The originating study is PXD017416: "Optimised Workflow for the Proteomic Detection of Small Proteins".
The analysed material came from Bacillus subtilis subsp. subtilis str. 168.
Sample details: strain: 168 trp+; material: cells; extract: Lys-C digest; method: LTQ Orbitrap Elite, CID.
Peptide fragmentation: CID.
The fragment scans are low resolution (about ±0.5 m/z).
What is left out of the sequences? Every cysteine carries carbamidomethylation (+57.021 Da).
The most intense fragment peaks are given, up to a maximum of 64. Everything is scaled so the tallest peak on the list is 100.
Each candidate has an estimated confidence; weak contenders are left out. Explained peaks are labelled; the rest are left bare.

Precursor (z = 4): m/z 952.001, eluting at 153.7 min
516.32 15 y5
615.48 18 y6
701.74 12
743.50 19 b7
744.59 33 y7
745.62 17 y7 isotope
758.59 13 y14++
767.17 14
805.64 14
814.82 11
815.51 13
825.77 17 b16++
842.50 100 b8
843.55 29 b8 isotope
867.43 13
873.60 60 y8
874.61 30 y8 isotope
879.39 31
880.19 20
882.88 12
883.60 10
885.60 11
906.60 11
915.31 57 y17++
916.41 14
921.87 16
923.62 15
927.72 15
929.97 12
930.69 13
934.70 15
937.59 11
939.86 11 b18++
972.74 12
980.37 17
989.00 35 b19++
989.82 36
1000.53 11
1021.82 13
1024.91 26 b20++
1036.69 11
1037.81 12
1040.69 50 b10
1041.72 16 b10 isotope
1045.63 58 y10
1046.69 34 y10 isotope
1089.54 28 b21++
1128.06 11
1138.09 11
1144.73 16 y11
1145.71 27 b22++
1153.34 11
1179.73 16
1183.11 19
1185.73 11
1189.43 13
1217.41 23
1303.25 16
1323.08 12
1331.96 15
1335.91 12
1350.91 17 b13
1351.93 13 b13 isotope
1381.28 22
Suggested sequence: (+43.01)-LNGGAMRVPTPNVSLVDLVAELNQEVTAEEVNAALK (65%)
Precursor neutral mass: 3803.975 Da